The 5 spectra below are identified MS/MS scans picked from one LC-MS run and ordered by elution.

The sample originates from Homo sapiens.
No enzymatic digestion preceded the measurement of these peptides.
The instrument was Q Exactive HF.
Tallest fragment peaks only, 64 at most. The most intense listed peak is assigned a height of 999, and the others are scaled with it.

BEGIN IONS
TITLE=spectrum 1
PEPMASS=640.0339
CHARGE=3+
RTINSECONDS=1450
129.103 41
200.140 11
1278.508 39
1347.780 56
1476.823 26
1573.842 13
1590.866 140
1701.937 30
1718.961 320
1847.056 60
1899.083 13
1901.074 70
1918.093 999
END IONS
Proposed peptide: AKKNEPKHRLARHGLY (strong)
Calculated mass: 1917.0809 Da | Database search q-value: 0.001 | Protein: Small ribosomal subunit protein eS24 (RPS24, P62847) | Location: 82-97 | Observed mass: 1917.080 Da
Fragment matches:
  200.140 b_2
  1347.780 y_11
  1476.823 y_12
  1573.842 y_13-NH3
  1590.866 y_13
  1701.937 y_14-NH3
  1718.961 y_14
  1847.056 y_15
  1918.093 precursor

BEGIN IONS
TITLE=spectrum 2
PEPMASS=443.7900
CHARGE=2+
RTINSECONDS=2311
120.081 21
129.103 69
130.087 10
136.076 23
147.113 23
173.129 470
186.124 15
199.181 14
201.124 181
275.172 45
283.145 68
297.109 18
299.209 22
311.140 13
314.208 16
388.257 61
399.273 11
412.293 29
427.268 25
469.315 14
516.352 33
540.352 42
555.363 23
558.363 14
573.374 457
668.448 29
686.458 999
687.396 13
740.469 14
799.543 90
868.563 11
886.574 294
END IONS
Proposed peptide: SLLGKIGAK (very strong)
Calculated mass: 885.5648 Da | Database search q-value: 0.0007 | Protein: Craniofacial development protein 1 (CFDP1, Q9UEE9) | Location: 226-234 | Observed mass: 885.565 Da
Fragment matches:
  129.103 y_1-H2O
  130.087 y_1-NH3
  147.113 y_1
  173.129 a_2
  186.124 int GK
  201.124 b_2
  275.172 y_3
  299.209 int LGK
  314.208 b_3
  388.257 y_4
  412.293 int LLGK
  516.352 y_5
  573.374 y_6
  686.458 y_7
  740.469 b_8
  799.543 y_8
  886.574 precursor

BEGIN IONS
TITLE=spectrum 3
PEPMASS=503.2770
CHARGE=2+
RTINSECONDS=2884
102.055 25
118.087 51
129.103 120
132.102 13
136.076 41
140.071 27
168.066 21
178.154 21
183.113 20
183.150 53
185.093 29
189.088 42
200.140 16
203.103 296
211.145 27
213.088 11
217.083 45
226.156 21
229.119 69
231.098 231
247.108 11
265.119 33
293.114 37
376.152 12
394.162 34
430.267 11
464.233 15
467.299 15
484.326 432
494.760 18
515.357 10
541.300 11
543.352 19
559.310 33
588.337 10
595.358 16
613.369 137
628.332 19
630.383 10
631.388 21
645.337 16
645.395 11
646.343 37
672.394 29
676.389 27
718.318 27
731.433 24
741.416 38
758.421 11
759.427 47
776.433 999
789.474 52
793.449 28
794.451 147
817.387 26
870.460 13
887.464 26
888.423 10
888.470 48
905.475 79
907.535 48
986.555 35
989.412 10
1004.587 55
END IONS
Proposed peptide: SEIKTSIEV (strong)
Calculated mass: 1004.5390 Da | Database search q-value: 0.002 | Protein: Zinc finger protein 638 (ZNF638, Q14966) | Location: 865-873 | Observed mass: 1004.539 Da
Fragment matches:
  102.055 imm. E
  118.087 y_1
  189.088 a_2
  217.083 b_2
  229.119 y_2-H2O
  494.760 precursor-NH3++
  541.300 b_5-H2O
  559.310 b_5
  628.332 b_6-H2O
  646.343 b_6
  676.389 y_6
  731.433 a_7
  741.416 b_7-H2O
  759.427 b_7
  789.474 y_7
  870.460 b_8-H2O
  888.470 b_8

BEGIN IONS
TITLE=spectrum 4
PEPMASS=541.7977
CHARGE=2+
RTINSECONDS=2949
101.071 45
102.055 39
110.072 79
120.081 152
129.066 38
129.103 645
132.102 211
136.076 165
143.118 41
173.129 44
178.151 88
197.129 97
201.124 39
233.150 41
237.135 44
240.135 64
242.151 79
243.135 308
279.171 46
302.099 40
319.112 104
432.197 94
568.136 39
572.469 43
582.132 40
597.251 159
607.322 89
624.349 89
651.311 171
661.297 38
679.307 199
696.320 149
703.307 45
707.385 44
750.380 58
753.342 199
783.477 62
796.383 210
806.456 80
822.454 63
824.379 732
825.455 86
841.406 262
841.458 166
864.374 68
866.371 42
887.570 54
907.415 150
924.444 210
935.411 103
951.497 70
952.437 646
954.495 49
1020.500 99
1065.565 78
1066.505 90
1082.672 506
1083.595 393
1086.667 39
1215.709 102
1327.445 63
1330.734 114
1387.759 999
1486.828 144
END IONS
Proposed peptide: KEAAFFKEL (strong)
Calculated mass: 1081.5808 Da | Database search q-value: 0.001 | Protein: Armadillo-like helical domain-containing protein 3 (ARMH3, Q5T2E6) | Location: 651-659 | Observed mass: 1081.581 Da
Fragment matches:
  102.055 imm. E
  120.081 imm. F
  132.102 y_1
  240.135 b_2-H2O
  243.135 y_2-H2O
  822.454 b_7
  825.455 y_7
  951.497 b_8
  954.495 y_8

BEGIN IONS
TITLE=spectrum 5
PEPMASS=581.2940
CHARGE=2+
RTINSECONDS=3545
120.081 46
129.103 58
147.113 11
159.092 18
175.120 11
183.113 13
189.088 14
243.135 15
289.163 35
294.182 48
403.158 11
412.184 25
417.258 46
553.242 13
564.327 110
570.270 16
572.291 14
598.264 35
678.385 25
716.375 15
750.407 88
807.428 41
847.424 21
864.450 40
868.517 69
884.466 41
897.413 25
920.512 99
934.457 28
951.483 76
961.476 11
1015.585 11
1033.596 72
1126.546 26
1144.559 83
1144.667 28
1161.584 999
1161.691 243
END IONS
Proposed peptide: (-17.03)-QVSNWFKNR (very strong)
Calculated mass: 1160.5727 Da | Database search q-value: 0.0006 | Observed mass: 1160.573 Da
Fragment matches:
  120.081 imm. F
  159.092 imm. W
  175.120 y_1
  183.113 a_2
  289.163 y_2
  412.184 b_4
  417.258 y_3
  564.327 y_4
  570.270 a_5
  572.291 precursor-H2O++
  598.264 b_5
  750.407 y_5
  847.424 y_6-NH3
  864.450 y_6
  934.457 y_7-NH3
  951.483 y_7
  1161.584 precursor